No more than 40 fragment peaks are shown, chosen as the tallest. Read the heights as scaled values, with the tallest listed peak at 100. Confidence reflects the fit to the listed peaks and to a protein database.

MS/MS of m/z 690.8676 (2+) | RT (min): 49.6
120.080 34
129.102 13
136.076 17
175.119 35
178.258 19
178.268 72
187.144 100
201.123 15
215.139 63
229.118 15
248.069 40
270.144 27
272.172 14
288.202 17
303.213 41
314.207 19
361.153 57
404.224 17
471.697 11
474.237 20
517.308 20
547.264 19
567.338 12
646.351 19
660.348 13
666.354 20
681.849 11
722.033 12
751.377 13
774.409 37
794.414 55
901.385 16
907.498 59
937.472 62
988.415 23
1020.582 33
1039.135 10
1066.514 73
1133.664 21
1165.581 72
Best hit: SC[Carbamidomethyl]LLLQFTDKR
Match confidence: 0.99
PTMs: carbamidomethylation on C2
Precursor mass error: -1.8 ppm
Intensity explained: 34%
Cleavages seen: 7 of 10
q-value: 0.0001
Measured neutral mass: 1379.721 Da
Order taken from the database: S1-C2, F7-D9
Marked peaks: 907.50 is y7, 361.15 is b3, 794.41 is y6, 303.21 is y2, 248.07 is b2, 175.12 is y1, 120.08 is Imm-F, 1020.58 is y8, 1133.66 is y9, 474.24 is b4, 666.35 is y5, 567.34 is y9++
Probably co-isolated: TLVEYQELTGAR (2+, m/z 690.36): 215.14 is b2, 314.21 is b3, 404.22 is y4, 517.31 is y5, 646.35 is y6, 774.41 is y7, 937.47 is y8, 1066.51 is y9, 1165.58 is y10

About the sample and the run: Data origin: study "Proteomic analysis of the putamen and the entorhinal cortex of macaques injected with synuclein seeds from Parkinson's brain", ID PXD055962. Sample details: organism: Papio (baboon). Peptides were generated by digestion with trypsin. Precursors were fragmented using HCD; instrument: Orbitrap Fusion Lumos.